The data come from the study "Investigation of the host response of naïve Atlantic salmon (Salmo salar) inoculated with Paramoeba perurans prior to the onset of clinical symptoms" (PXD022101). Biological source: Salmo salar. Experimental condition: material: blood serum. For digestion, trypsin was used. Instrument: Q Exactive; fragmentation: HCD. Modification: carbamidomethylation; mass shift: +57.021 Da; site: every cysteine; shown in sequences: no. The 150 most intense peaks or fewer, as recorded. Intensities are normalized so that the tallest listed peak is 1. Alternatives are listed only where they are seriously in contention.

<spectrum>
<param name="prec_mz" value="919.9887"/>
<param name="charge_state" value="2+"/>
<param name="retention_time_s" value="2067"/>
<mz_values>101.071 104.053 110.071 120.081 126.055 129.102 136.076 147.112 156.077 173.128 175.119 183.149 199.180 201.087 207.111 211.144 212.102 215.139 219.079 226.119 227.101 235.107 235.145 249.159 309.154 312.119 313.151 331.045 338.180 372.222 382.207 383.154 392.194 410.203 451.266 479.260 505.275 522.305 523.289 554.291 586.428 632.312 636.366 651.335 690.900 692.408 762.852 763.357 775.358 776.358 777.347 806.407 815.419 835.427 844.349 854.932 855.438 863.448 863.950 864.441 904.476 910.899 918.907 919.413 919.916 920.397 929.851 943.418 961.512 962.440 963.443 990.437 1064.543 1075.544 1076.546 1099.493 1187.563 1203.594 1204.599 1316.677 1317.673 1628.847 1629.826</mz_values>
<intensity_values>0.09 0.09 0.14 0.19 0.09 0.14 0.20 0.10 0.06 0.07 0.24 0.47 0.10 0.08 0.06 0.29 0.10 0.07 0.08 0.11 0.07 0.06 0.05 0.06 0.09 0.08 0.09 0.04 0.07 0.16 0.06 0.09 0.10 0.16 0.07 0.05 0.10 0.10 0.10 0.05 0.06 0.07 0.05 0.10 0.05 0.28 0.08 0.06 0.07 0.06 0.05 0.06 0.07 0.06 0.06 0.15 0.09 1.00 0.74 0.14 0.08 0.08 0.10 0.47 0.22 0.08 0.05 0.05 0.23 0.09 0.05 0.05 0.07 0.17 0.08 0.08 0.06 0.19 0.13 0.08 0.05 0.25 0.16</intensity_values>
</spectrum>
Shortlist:
  LPPNTIQNGPDAVALYR, probability 99%
PTMs: none; Calculated mass: 1837.9686 Da; Error: -3.2 ppm; Bond coverage: 12 of 16; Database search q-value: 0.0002; Residues the ladder does not order: P3-T5, P10-D11, A12-V13
Identified fragments:
101.07 → immonium Q
136.08 → immonium Y
175.12 → y1
183.15 → a2
211.14 → b2
212.10 → internal PN
215.14 → internal TI
309.15 → internal PPN
313.15 → internal PNT
338.18 → y2
410.20 → internal PPNT
451.27 → y3
505.28 → b5-18
522.31 → y4
523.29 → b5
554.29 → internal PNTIQ
636.37 → b6
692.41 → y6
806.41 → y15-17^2
854.93 → y16-17^2
855.44 → y16-17^2 13C
863.45 → y16^2
863.95 → y16^2 13C
904.48 → y8
961.51 → y9
1075.54 → y10
1076.55 → y10 13C
1203.59 → y11
1204.60 → y11 13C
1316.68 → y12
1317.67 → y12 13C
1628.85 → y15